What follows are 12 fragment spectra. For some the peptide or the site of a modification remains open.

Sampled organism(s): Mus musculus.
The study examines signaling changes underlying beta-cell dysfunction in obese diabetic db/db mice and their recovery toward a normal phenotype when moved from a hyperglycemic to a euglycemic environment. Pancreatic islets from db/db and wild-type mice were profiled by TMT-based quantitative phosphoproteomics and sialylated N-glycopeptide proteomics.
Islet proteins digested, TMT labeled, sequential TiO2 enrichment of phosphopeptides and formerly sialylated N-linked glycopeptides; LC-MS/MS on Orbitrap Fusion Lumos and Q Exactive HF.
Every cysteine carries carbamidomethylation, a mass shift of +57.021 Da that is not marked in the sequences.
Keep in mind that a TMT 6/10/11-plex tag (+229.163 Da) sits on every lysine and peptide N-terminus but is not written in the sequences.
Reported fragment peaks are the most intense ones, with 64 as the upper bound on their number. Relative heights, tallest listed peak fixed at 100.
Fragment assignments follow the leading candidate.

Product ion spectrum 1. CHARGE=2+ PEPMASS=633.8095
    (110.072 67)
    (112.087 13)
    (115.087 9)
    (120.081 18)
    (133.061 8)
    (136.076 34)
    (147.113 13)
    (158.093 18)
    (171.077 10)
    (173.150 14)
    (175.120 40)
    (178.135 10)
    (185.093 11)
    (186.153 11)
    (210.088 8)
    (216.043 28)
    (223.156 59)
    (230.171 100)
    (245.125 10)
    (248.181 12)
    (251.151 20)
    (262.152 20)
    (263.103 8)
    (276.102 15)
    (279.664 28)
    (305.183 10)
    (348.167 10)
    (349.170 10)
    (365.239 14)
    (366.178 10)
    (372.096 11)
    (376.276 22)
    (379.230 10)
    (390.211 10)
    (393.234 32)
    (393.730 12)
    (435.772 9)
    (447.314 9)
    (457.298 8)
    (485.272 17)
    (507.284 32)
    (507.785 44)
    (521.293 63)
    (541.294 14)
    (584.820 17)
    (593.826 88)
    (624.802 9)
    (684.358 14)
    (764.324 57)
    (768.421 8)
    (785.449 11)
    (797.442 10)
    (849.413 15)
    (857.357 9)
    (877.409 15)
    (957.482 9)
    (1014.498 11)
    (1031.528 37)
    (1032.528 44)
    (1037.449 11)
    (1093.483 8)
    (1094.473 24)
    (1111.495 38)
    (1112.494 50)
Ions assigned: 175.120 y1 +R; 393.234 b1 +Y; 521.293 b2 +Q; 684.358 b3 +Y; 797.442 b4 +L; 158.093 y1-NH3; 857.357 y6-NH3; 365.239 a1; 584.820 precursor-H3PO4(2+); 624.802 precursor-H2O(2+); 112.087 immonium R-NH3; 136.076 immonium Y; 230.171 cleaved tag
Rank 1: YQYLNT[Phospho]R
Estimated probability: 0.60
Also possible: YQY[Phospho]LNTR (0.40)

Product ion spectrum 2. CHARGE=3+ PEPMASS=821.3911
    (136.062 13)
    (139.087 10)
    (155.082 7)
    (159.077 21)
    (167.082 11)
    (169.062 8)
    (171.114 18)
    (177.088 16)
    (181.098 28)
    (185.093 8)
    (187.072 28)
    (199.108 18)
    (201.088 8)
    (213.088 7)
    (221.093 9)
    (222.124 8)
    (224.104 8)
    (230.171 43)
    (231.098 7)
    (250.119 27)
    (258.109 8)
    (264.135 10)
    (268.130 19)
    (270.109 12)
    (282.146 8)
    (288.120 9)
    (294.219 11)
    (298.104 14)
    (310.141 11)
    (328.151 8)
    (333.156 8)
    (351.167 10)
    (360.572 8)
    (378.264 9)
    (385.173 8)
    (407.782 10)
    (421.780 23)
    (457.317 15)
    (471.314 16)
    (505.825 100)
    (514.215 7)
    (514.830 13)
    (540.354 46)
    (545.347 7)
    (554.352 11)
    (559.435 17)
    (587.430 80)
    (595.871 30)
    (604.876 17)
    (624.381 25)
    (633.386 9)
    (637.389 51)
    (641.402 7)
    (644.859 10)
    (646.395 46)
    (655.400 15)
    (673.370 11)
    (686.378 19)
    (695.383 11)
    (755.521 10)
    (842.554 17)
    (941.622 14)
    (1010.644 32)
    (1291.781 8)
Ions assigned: 177.088 y2 +AS; 587.430 b1 +K; 294.219 b1(2+); 755.521 b3 +PA; 378.264 b3(2+); 842.554 b4 +S; 421.780 b4(2+); 941.622 b5 +V; 471.314 b5(2+); 159.077 y2-H2O; 288.120 y3-H2O; 1010.644 b6-H3PO4; 505.825 b6-H3PO4(2+); 554.352 b7-H3PO4(2+); 604.876 b8-H3PO4(2+); 644.859 b8-H2O(2+); 655.400 b9-H3PO4(2+); 695.383 b9-H2O(2+); 559.435 a1; 258.109 GEA internal; 310.141 PTE-H2O internal; 328.151 PTE internal; 385.173 PTEG internal; 514.215 PTEGE internal; 230.171 cleaved tag
Rank 1: KPASVS[Phospho]PTTPTS[Phospho]PTEGEAS
Estimated probability: 0.65
Also possible: KPASVS[Phospho]PTT[Phospho]PTSPTEGEAS (0.15); KPASVS[Phospho]PTTPT[Phospho]SPTEGEAS (0.10)

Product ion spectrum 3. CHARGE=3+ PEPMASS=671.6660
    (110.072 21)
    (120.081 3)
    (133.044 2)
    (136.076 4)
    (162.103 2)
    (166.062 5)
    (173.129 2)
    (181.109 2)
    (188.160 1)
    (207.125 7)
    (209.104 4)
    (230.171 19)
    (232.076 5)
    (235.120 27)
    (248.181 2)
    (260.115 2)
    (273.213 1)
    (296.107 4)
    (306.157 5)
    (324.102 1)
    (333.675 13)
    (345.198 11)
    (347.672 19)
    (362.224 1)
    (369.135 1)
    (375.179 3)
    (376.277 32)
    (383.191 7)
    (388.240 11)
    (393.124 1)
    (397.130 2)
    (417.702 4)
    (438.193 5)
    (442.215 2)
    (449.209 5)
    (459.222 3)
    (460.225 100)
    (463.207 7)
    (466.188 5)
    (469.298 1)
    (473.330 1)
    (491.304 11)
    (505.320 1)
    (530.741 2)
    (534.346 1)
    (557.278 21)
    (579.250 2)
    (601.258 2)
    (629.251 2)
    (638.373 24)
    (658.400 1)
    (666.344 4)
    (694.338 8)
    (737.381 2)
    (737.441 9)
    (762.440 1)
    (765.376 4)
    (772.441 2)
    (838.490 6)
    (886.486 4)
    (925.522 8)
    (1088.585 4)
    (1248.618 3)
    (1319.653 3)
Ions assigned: 376.277 y1 +K; 491.304 y2 +N[Deamidated]; 638.373 y3 +F; 838.490 y5 +SL; 120.081 immonium F; 133.044 immonium C(cam); 136.076 immonium Y; 230.171 cleaved tag
Rank 1: VICY[Phospho]CVASLFN[Deamidated]K
Estimated probability: 0.85
Also possible: VICYCVAS[Phospho]LFN[Deamidated]K (0.05)
PTMs: phosphorylation on Y4 and deamidation on N11; Intensity explained: 21%; Residues the ladder does not order: V1-A7, S8-L9

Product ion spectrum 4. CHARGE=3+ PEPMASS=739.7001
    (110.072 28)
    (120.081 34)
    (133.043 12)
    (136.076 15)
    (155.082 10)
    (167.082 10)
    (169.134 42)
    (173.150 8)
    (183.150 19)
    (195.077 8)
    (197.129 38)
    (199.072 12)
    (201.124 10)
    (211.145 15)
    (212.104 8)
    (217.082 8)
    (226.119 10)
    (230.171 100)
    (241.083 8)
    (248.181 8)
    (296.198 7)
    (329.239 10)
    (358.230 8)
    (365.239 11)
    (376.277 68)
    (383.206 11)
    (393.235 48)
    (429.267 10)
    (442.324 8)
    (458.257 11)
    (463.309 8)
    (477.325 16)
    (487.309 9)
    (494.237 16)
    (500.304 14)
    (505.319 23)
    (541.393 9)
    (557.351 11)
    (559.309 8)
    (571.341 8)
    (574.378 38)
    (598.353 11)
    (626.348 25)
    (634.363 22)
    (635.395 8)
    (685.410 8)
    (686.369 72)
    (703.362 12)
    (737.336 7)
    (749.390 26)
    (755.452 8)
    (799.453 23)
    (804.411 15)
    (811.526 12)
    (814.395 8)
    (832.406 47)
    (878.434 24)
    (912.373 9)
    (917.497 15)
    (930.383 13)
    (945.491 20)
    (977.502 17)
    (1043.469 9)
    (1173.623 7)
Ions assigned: none made
Rank 1: unknown

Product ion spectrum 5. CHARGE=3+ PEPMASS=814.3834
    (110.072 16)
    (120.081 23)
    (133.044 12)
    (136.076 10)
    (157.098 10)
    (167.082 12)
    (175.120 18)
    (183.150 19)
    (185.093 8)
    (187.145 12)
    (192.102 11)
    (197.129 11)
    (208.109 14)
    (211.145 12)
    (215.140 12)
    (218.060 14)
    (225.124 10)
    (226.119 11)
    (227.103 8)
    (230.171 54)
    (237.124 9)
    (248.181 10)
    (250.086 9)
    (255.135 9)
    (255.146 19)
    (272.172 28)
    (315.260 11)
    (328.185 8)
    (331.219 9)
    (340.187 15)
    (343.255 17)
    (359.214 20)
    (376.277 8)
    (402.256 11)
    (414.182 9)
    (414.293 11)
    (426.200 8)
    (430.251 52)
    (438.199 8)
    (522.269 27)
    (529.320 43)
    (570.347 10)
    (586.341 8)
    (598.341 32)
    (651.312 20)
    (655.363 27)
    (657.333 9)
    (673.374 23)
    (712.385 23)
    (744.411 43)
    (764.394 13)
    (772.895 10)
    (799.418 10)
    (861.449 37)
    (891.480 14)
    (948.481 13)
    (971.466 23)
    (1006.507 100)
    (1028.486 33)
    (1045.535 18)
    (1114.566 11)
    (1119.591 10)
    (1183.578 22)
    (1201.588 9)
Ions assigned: none made
Rank 1: unassigned

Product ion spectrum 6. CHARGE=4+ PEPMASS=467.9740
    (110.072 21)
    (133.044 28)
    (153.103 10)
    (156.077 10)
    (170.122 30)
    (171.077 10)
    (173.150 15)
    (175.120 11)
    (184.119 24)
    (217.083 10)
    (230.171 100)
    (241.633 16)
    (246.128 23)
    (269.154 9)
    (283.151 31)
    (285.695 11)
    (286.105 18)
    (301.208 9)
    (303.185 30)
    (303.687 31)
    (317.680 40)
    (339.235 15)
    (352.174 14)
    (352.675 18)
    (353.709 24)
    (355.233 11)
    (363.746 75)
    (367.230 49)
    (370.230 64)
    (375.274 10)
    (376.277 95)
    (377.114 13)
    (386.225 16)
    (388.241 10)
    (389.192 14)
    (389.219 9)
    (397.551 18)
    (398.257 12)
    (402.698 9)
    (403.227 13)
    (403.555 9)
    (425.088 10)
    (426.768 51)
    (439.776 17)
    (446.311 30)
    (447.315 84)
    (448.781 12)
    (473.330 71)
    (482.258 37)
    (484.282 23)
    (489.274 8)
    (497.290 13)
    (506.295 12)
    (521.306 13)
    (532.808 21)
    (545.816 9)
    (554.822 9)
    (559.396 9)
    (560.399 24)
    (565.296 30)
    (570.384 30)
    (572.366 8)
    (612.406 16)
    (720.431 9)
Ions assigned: 376.277 y1 +K; 363.746 y4(2+) +PPR; 367.230 b1 +H; 184.119 b1(2+); 482.258 b2 +D; 241.633 b2(2+); 612.406 y3-NH3; 355.233 y4-NH3(2+); 398.257 y5-H3PO4(2+); 448.781 y6-H3PO4(2+); 506.295 y7-H3PO4(2+); 554.822 y8-H3PO4(2+); 565.296 b3-H3PO4; 283.151 b3-H3PO4(2+); 389.192 b5-H3PO4(2+); 339.235 a1; 110.072 immonium H; 230.171 cleaved tag
Rank 1: HDT[Phospho]PDTS[Phospho]PPRK
Estimated probability: 0.95
Also possible: HDT[Phospho]PDT[Phospho]SPPRK (0.05)
PTMs: phosphorylation on T3 and phosphorylation on S7; Intensity explained: 38%; Residues the ladder does not order: T3-S7, P8-R10

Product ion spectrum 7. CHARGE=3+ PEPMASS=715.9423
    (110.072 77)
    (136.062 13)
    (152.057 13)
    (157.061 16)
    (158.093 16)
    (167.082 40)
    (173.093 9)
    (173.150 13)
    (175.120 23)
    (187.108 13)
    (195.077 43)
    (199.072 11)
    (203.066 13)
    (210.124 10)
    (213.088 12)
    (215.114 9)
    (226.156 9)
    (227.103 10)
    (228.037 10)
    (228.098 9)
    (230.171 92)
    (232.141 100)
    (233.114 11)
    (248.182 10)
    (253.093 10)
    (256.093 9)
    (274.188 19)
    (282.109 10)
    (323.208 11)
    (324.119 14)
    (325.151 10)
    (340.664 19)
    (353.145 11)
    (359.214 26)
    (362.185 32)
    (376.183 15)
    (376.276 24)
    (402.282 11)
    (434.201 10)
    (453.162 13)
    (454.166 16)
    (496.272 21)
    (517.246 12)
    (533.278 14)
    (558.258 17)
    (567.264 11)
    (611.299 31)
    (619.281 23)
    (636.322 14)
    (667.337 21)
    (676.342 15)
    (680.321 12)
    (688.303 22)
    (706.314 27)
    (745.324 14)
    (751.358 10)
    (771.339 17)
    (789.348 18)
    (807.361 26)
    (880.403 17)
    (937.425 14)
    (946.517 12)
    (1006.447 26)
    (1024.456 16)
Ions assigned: none made
Rank 1: unassigned

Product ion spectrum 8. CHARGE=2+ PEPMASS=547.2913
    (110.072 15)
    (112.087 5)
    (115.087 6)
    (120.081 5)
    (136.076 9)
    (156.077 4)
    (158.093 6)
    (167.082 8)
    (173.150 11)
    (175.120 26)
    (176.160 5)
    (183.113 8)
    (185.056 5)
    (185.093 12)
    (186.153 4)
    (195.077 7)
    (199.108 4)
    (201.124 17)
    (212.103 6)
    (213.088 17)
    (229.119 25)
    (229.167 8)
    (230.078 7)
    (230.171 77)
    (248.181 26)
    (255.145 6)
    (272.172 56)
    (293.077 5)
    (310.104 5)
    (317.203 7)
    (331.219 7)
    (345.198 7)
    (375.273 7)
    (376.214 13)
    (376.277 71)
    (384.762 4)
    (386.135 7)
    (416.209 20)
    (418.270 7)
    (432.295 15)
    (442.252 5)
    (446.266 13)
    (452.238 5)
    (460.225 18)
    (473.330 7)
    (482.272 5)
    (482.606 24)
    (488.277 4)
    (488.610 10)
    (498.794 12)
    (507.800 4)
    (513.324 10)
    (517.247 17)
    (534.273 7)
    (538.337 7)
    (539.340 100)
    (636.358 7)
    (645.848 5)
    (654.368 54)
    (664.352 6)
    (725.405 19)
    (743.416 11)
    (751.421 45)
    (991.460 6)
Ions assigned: none made
Rank 1: unassigned

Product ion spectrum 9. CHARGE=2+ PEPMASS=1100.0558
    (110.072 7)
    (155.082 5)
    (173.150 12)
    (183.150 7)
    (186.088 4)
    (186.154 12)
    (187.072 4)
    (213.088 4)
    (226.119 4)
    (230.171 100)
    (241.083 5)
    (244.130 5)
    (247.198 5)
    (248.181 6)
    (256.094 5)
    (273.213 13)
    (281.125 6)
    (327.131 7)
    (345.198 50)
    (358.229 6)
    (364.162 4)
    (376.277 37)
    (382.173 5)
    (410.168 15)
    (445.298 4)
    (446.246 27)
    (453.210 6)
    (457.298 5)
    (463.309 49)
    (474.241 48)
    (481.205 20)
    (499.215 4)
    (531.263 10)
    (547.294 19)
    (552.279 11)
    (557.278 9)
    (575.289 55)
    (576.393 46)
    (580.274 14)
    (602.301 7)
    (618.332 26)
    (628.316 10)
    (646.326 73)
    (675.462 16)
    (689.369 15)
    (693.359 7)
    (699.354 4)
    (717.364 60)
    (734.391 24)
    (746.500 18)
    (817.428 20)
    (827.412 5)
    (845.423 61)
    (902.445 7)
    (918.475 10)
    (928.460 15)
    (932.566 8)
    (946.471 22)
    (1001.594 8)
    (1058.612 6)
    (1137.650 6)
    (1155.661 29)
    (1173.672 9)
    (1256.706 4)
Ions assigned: 376.277 y1 +K; 463.309 y2 +S; 576.393 y3 +L; 675.462 y4 +V; 746.500 y5 +A; 932.566 y7 +GE; 345.198 b1 +D; 474.241 b2 +E; 575.289 b3 +T; 646.326 b4 +A; 717.364 b5 +A; 845.423 b6 +Q; 946.471 b7 +T; 445.298 y2-H2O; 1001.594 y8-H3PO4; 1058.612 y9-H3PO4; 1155.661 y10-H3PO4; 1256.706 y11-H3PO4; 557.278 b3-H2O; 628.316 b4-H2O; 699.354 b5-H2O; 827.412 b6-H2O; 928.460 b7-H2O; 446.246 a2; 547.294 a3; 618.332 a4; 689.369 a5; 817.428 a6; 918.475 a7; 155.082 PG internal; 187.072 GE internal; 226.119 TAA-H2O internal; 244.130 TAA internal; 230.171 cleaved tag
Rank 1: DETAAQTPGS[Phospho]GEAVLSK
Estimated probability: 0.95
PTMs: phosphorylation on S10; Intensity explained: 78%; Residues the ladder does not order: P8-S10, G11-E12

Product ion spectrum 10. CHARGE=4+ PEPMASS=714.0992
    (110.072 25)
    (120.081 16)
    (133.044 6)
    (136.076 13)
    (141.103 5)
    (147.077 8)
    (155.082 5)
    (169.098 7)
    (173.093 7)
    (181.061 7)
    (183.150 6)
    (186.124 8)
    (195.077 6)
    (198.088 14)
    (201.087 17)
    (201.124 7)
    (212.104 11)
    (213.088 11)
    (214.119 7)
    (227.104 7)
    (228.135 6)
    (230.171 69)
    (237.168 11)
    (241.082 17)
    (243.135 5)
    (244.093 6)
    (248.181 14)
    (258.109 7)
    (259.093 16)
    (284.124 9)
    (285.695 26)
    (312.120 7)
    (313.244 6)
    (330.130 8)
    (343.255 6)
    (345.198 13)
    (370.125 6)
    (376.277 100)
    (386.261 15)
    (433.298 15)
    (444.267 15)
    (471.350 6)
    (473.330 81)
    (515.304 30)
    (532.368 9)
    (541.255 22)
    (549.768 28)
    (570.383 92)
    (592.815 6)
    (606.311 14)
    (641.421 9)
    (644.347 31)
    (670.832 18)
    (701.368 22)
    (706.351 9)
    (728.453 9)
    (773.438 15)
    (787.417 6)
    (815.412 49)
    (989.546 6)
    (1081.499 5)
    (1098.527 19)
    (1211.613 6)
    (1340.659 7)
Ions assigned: 376.277 y1 +K; 473.330 y2 +P; 237.168 y2(2+); 570.383 y3 +P; 285.695 y3(2+); 641.421 y4 +A; 728.453 y5 +S; 345.198 b1 +D; 444.267 b2 +V; 515.304 b3 +A; 644.347 b4 +E; 701.368 b5 +G; 815.412 b6 +N; 1098.527 b9-H3PO4; 1211.613 b10-H3PO4; 1340.659 b11-H3PO4; 787.417 a6; 141.103 AP-CO internal; 169.098 AP internal; 173.093 AE-CO internal; 186.124 NV-CO internal; 201.087 AE internal; 214.119 NV internal; 228.135 VQ internal; 241.082 EE-H2O internal; 243.135 LE internal; 258.109 AEG internal; 259.093 EE internal; 312.120 EAE-H2O internal; 330.130 EAE internal; 230.171 cleaved tag
Rank 1: DVAEGNVS[Phospho]DLEAEEEVQSAPPK picked at isotope +2
Estimated probability: 0.99
PTMs: phosphorylation on S8; Intensity explained: 67%; Residues the ladder does not order: V7-Q17

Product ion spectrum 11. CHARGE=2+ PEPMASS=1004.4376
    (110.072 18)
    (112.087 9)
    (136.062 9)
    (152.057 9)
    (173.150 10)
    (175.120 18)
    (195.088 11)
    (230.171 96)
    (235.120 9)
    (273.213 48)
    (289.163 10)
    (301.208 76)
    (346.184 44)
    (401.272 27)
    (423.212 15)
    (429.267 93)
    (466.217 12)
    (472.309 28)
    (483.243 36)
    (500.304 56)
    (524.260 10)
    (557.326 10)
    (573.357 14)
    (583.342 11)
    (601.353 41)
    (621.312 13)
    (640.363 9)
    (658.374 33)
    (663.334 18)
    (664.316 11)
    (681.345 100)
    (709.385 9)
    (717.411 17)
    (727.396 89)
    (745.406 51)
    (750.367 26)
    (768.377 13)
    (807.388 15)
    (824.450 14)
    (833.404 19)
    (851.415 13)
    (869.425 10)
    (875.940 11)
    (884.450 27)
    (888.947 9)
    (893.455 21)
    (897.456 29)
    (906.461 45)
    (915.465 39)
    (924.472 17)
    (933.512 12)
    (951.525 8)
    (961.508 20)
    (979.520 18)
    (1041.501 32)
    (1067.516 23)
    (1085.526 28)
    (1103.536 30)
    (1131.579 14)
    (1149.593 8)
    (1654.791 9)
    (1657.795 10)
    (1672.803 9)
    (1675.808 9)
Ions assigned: 175.120 y1 +R; 289.163 y3 +GG; 346.184 y4 +G; 483.243 y5 +H; 681.345 y7 +PT; 301.208 b1 +A; 429.267 b2 +Q; 500.304 b3 +A; 601.353 b4 +T; 658.374 b5 +G; 466.217 y5-NH3; 663.334 y7-H2O; 664.316 y7-NH3; 750.367 y8-H3PO4; 851.415 y9-H3PO4; 1085.526 y11-H3PO4; 583.342 b4-H2O; 640.363 b5-H2O; 727.396 b6-H3PO4; 824.450 b7-H3PO4; 961.508 b8-H3PO4; 273.213 a1; 401.272 a2; 472.309 a3; 573.357 a4; 195.088 HG internal; 235.120 PH internal; 110.072 immonium H; 112.087 immonium R-NH3; 230.171 cleaved tag
Rank 1: AQATGS[Phospho]PHTS[Phospho]PTHGGGR
Estimated probability: 0.80
Also possible: AQATGS[Phospho]PHT[Phospho]SPTHGGGR (0.10); AQATGSPHT[Phospho]S[Phospho]PTHGGGR (0.05)

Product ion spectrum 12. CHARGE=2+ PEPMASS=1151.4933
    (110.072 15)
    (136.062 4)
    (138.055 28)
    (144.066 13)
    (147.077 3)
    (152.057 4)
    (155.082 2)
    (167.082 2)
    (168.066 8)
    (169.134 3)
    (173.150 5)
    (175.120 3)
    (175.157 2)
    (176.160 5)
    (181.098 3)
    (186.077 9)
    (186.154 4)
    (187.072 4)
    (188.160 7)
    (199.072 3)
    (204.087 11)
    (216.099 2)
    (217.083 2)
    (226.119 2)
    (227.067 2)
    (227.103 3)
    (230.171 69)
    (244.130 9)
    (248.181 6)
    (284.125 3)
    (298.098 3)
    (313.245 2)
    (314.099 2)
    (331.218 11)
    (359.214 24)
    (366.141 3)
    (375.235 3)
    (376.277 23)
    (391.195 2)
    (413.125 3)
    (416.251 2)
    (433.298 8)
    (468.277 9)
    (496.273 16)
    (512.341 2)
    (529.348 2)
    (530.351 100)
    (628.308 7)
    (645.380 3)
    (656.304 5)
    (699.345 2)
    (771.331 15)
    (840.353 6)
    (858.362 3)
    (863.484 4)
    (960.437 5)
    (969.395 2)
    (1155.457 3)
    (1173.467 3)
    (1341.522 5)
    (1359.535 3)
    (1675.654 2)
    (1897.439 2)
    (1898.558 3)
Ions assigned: 376.277 y1 +K; 433.298 y2 +G; 530.351 y3 +P; 645.380 y4 +D; 863.484 y6 +AF; 359.214 b1 +E; 496.273 b2 +H; 656.304 b3 +C; 771.331 b4 +D; 512.341 y3-H2O; 840.353 b5-H3PO4; 969.395 b6-H3PO4; 1155.457 b8-H3PO4; 1341.522 b10-H3PO4; 331.218 a1; 468.277 a2; 628.308 a3; 155.082 PG internal; 187.072 EG internal; 298.098 HC internal; 413.125 HCD internal; 110.072 immonium H; 230.171 cleaved tag
Rank 1: EHCDS[Phospho]EGEADAFDPGK
Estimated probability: 0.99
PTMs: phosphorylation on S5; Intensity explained: 64%; Residues the ladder does not order: S5-D10, A11-F12